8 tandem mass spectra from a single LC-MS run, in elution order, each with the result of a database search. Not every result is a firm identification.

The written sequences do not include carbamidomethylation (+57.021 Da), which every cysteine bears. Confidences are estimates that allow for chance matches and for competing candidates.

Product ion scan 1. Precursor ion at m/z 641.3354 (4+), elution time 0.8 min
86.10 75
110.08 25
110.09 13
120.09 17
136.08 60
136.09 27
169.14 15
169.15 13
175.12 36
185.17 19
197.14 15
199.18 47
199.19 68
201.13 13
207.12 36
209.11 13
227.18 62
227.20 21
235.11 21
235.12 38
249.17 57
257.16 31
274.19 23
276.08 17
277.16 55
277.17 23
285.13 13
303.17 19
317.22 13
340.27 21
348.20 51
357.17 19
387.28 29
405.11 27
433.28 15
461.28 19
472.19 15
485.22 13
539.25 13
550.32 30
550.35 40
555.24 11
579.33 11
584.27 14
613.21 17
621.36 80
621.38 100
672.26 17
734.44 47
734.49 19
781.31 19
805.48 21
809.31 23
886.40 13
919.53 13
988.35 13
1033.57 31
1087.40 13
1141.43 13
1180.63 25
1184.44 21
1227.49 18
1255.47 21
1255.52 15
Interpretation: LILYAPVCDEAHFNNAIAYLVR [good]
Ion assignments: a2 at 199.18, y2-NH3 at 257.16, y4 at 550.32, y5 at 621.36, y6 at 734.44, y7 at 805.48, y8 at 919.53, y9 at 1033.57, y10 at 1180.63

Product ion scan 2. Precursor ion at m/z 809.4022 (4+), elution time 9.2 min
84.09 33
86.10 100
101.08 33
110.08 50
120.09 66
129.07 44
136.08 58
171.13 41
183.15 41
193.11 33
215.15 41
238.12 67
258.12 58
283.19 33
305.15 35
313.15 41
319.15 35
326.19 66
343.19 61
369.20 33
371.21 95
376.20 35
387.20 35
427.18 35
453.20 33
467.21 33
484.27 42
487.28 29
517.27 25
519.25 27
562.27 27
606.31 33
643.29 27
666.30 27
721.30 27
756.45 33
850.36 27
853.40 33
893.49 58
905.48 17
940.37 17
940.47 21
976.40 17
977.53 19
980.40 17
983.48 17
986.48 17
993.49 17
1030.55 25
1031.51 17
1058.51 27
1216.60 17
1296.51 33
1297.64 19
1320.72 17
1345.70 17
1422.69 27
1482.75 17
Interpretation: DLPPNTNFAGAIPAMEIHEWHHFLAHLR [tentative]
Ion assignments: b5-H2O at 519.25, y6 at 756.45, y8 at 1030.55, y10 at 1345.70, y11 at 1482.75

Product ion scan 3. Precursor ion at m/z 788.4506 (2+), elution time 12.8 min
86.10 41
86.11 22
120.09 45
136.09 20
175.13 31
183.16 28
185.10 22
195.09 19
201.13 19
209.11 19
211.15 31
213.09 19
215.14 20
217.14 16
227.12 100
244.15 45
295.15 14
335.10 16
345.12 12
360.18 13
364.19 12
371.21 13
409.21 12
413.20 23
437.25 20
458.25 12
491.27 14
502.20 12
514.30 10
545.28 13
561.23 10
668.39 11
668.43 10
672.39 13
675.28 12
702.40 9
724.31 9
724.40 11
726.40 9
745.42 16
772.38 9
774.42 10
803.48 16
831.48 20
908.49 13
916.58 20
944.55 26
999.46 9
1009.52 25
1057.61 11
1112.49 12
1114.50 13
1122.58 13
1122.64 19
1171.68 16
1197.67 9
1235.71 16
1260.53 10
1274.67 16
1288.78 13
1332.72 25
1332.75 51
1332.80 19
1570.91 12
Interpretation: SRPLLTYILNMVR [good]
Ion assignments: b4-NH3 at 437.25, b7 at 831.48, y7 at 908.49, b8 at 944.55, y9 at 1122.64, b10 at 1171.68, y10 at 1235.71, y11 at 1332.75

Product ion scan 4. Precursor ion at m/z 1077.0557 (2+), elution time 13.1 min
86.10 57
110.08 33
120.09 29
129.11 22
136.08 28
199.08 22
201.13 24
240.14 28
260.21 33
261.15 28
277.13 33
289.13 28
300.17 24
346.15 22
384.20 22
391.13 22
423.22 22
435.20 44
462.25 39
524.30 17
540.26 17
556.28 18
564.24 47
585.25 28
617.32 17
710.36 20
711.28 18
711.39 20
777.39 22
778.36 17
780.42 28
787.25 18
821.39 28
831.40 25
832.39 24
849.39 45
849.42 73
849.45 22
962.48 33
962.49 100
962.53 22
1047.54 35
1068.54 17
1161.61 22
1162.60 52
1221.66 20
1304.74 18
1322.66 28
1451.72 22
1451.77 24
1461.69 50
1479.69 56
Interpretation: RYDELTALLSSTEVISDIK [good]
Ion assignments: a1 at 129.11, b3 at 435.20, y4 at 462.25, b4 at 564.24, b6 at 778.36, b7-H2O at 831.40, b7-NH3 at 832.39, b7 at 849.42, b8 at 962.49, p-NH3++ at 1068.54, b10 at 1162.60, y12 at 1304.74, b13-H2O at 1461.69

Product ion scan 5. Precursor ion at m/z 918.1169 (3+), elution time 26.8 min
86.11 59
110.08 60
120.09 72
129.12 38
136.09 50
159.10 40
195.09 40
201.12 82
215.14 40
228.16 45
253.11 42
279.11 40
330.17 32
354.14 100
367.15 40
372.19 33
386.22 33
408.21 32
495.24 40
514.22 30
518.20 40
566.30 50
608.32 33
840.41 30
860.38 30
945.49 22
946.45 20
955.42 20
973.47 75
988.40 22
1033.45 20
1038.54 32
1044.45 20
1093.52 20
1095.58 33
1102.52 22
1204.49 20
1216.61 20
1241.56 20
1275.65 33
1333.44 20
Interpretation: DTHYPFVLLEASGNISLESINAYAK [tentative]
Ion assignments: y2-NH3 at 201.12, b3 at 354.14, internal SGNI at 372.19, y5 at 566.30, b7 at 860.38, a8 at 945.49, b8 at 973.47, y10 at 1095.58

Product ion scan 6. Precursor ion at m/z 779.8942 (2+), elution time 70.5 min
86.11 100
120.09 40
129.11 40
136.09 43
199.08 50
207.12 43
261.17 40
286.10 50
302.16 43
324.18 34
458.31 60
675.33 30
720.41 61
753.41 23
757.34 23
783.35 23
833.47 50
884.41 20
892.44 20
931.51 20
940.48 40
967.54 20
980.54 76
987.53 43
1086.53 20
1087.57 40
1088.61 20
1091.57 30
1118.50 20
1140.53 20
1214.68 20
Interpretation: DTSFQFLFDLGIR [good]
Ion assignments: imm(R) at 129.11, b3-H2O at 286.10, y4 at 458.31, y6 at 720.41, y8 at 980.54, y9-NH3 at 1091.57

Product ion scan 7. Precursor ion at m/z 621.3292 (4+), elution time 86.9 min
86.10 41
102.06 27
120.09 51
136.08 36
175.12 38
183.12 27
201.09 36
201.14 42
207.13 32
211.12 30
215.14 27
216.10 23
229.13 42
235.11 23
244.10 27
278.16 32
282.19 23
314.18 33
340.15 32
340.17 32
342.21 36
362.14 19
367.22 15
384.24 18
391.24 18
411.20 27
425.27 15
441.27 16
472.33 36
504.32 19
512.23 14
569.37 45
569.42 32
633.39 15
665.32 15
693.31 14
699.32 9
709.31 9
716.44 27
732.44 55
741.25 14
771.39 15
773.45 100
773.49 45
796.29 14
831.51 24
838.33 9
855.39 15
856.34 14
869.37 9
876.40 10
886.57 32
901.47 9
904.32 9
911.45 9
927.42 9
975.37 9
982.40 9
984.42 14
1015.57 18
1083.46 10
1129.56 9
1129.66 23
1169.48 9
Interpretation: YAYSELEALEAINEIGFPAIIR [tentative]
Ion assignments: b2 at 235.11, y4 at 472.33, y5 at 569.37, b6-H2O at 709.31, y6 at 716.44, y7 at 773.49, y8 at 886.57, b8 at 927.42, y10 at 1129.66

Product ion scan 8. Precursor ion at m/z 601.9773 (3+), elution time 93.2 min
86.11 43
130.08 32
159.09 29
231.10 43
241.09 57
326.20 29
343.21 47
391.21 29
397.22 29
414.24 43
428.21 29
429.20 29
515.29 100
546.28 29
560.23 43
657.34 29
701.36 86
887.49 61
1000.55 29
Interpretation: EELMGMLLSVWTAPAR [good]
Ion assignments: imm(W) at 159.09, y3 at 343.21, y4-NH3 at 397.22, y4 at 414.24, y5 at 515.29, b5 at 560.23, y6 at 701.36, y8 at 887.49, y9 at 1000.55

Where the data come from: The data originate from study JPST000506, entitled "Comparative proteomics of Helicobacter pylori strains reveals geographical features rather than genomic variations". Recorded for this sample: organism: Helicobacter pylori. Enzyme used for proteolysis: trypsin.